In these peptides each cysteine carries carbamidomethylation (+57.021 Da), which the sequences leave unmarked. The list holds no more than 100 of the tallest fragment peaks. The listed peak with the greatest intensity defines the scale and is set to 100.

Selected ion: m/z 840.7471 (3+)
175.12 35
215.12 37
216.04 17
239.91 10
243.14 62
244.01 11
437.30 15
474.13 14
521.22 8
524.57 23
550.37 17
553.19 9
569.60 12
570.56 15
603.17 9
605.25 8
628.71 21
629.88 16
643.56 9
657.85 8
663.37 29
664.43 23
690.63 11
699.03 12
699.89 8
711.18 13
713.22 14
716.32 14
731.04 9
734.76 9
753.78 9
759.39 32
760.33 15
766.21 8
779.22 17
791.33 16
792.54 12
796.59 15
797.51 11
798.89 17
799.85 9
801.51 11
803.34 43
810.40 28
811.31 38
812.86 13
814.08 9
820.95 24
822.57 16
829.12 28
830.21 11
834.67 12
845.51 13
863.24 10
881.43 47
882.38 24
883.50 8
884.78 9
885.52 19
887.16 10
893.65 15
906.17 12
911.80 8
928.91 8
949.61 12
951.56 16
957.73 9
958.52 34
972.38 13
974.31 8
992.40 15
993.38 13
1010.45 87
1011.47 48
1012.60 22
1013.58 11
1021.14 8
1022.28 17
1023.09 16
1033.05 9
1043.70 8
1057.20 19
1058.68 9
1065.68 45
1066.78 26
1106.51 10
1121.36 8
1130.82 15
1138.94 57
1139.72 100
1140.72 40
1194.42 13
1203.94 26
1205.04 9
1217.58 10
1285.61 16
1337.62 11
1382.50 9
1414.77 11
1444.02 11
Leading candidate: IEFSKEQ(deam)QDEFKEAFLLFDR
Match probability: 75%
Also possible: IEFSKEQQ(deam)DEFKEAFLLFDR [25%]
Protein: Myosin light chain 1/3, skeletal muscle isoform (MYL1, P05976)
Peak annotations for the first candidate: 175.12 is y1, 215.12 is a2, 243.14 is b2, 437.30 is y3, 550.37 is y4, 605.25 is b5, 643.56 is y10 2+, 663.37 is y5, 716.32 is b6-H2O, 803.34 is y19 3+, 810.40 is y6, 811.31 is b13-H2O 2+, 881.43 is y7, 882.38 is y7 M+1, 958.52 is y15 2+, 1010.45 is y8, 1011.47 is y8 M+1, 1065.68 is y17 2+, 1106.51 is b9, 1139.72 is y18 2+, 1285.61 is y10, 1382.50 is b11, 1414.77 is y11

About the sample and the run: This sample is of Homo sapiens origin. Recorded for this sample: material: skeletal muscle biopsy; clinical group: healthy (no neuromuscular disorder); extract: whole tissue protein lysate, tryptic digest. Protease for the digest: trypsin. Note that the data were acquired on Orbitrap Fusion Lumos with HCD fragmentation. The fragment scans are low resolution (about ±0.5 m/z).